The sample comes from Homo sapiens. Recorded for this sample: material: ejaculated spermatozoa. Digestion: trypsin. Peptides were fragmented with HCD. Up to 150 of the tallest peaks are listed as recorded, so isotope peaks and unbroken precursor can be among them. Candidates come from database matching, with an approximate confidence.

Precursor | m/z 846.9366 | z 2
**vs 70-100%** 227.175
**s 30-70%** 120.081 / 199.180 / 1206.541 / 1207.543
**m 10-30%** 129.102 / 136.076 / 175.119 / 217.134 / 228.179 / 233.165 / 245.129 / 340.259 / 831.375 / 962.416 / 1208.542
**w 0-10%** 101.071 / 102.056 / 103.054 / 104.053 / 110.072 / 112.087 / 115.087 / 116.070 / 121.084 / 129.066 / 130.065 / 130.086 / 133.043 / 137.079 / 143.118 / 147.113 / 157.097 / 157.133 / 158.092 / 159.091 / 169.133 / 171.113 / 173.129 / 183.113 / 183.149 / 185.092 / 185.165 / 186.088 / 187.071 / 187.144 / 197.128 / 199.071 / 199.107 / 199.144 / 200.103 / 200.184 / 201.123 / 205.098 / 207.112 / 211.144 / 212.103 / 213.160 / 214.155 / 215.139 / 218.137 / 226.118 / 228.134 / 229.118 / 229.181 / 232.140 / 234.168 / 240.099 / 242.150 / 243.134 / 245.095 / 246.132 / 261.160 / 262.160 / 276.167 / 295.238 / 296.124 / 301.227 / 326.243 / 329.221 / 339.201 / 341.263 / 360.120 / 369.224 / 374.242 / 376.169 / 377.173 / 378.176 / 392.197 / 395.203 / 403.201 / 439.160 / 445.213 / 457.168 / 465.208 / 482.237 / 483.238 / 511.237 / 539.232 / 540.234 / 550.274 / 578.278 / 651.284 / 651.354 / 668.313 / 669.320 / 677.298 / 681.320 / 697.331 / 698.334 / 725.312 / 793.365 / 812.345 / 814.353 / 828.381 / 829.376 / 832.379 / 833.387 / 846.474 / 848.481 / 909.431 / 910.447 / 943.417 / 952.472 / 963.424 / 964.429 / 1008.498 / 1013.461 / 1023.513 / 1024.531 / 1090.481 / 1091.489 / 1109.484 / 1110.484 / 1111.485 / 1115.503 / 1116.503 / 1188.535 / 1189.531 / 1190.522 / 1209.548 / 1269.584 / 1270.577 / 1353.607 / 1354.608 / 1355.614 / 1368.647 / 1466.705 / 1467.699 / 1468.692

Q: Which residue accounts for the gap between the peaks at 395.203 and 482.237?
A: Here the gap is 87.034, a match for serine (S) with its residue mass of 87.032.

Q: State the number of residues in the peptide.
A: 13 residues in total.

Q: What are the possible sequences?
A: ILLFPFMYWSYGR, firm

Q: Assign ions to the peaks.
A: Imm-M (104.053), Imm-R-NH3 (112.087), Imm-F (120.081), Imm-F isotope (121.084), Imm-Y (136.076), Imm-Y isotope (137.079), y1-NH3 (158.092), Imm-W (159.091), y1 (175.119), a2 (199.180), a2 isotope (200.184), FP-CO internal (217.134), FP-CO internal isotope (218.137), b2 (227.175), b2 isotope (228.179), b2 2nd isotope (229.181), y2 (232.140), LF-CO internal (233.165), LF-CO internal isotope (234.168), FP internal (245.129), FP internal isotope (246.132), LF internal (261.160), b3 (340.259), b3 isotope (341.263), LLF internal (374.242), PFM internal (376.169), PFM internal isotope (377.173), y3-NH3 (378.176), FPF internal (392.197), y3 (395.203), y4-NH3 (465.208), y4 (482.237), y4 isotope (483.238), PFMY internal (539.232), PFMY internal isotope (540.234), y5-NH3 (651.284), y5 (668.313), y5 isotope (669.320), PFMYW internal (725.312), PFMYWS internal (812.345), y6-NH3 (814.353), y6 (831.375), y6 isotope (832.379), y6 2nd isotope (833.387), y7 (962.416), y7 isotope (963.424), y7 2nd isotope (964.429), y8 (1109.484), y8 isotope (1110.484), y8 2nd isotope (1111.485), y9-H2O (1188.535), y9 (1206.541), y9 isotope (1207.543), y9 2nd isotope (1208.542), y9 3rd isotope (1209.548), y10 (1353.607), y10 isotope (1354.608), y10 2nd isotope (1355.614), y11 (1466.705), y11 isotope (1467.699), y11 2nd isotope (1468.692)

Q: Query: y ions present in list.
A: y1, y2, y3, y4, y5, y6, y7, y8, y9, y10 and y11.

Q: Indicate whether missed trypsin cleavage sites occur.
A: No site was missed.

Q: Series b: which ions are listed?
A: b2 and b3.

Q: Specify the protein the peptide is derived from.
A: TLC domain-containing protein 3A (TLCD3A, Q8TBR7), residues 193 to 205.